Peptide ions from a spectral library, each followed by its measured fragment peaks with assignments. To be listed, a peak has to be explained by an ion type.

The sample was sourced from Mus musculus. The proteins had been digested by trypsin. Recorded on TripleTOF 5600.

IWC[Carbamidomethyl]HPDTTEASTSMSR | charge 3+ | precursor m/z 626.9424
272.176 <10> [a_2], 300.165 <28> [b_2], 460.194 <10> [b_3], 480.224 <33> [y_4], 497.214 <21> [b_8-H2O^2], 570.739 <10> [b_9^2], 597.259 <19> [b_4], 606.252 <14> [b_10^2], 650.287 <11> [y_6-H2O], 668.292 <100> [y_6]
739.330 <61> [y_7], 790.329 <24> [y_14^2], 868.393 <31> [y_8], 874.366 <19> [y_15-H2O^2], 883.378 <23> [y_15^2], 993.411 <10> [b_8-H2O], 1264.552 <10> [y_12-H2O]
Probability: 0.99

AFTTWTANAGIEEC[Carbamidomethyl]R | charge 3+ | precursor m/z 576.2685
120.080 <24> [immonium F], 219.117 <7> [b_2], 318.121 <15> [y_2-NH3], 335.151 <27> [y_2], 446.189 <9> [y_3-H2O], 464.190 <21> [y_3], 593.240 <95> [y_4], 706.322 <49> [y_5], 746.345 <11> [y_13-NH3^2], 763.340 <100> [y_6]
834.378 <30> [y_7], 876.399 <7> [b_8-NH3], 893.427 <7> [b_8], 931.408 <11> [y_8-NH3], 948.427 <29> [y_8], 1002.440 <6> [y_9-NH3], 1019.450 <32> [y_9], 1117.552 <6> [b_11-NH3], 1120.490 <33> [y_10]
Probability: 0.99